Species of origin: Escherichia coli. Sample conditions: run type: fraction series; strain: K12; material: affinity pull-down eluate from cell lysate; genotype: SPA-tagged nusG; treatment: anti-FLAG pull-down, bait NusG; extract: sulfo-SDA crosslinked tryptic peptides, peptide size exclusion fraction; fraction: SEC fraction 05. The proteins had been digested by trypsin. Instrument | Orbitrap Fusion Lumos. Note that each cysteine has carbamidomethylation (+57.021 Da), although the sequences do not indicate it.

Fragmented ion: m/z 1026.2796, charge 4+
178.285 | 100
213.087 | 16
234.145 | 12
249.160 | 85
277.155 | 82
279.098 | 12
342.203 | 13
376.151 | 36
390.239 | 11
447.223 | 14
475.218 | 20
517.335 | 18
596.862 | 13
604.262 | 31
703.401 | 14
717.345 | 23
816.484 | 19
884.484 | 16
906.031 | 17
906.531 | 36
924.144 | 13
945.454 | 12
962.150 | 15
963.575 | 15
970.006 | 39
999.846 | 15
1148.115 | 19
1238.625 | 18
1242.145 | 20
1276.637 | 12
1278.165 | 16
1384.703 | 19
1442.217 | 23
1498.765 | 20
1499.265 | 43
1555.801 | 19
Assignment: YILPDYVEILDGGTAGMELLGDMANRDHLIIADAIVSK (0.90)
Modifications: none
Calculated mass: 4101.0803 Da
Intensity explained: 56%
Cleavages seen: 10 of 37
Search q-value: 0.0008
Source protein: Hydrogenase 2 maturation protease (hybD, P37182)
Position in protein: 30-67
Observed mass: 4101.089 Da
Order not shown by the fragments: Y1-I2, P4-I9, G12-L20, G21-I30, A32-D33, A34-V36, S37-K38
Fragment assignments:
178.285 | 100 "?"
213.087 | 16 "?"
234.145 | 12 "y2"
249.160 | 85 "a2"
277.155 | 82 "b2"
279.098 | 12 "?"
342.203 | 13 "internal VEI"
376.151 | 36 "internal PDY"
390.239 | 11 "b3"
447.223 | 14 "?"
475.218 | 20 "internal PDYV"
517.335 | 18 "y5"
596.862 | 13 "?"
604.262 | 31 "internal PDYVE"
703.401 | 14 "y7"
717.345 | 23 "internal PDYVEI"
816.484 | 19 "y8"
884.484 | 16 "?"
906.031 | 17 "?"
906.531 | 36 "?"
924.144 | 13 "?"
945.454 | 12 "?"
962.150 | 15 "?"
963.575 | 15 "?"
970.006 | 39 "y18(2+)"
999.846 | 15 "?"
1148.115 | 19 "?"
1238.625 | 18 "?"
1242.145 | 20 "?"
1276.637 | 12 "?"
1278.165 | 16 "?"
1384.703 | 19 "y27(2+)"
1442.217 | 23 "y28(2+)"
1498.765 | 20 "y29(2+)"
1499.265 | 43 "y29(2+) isotope"
1555.801 | 19 "?"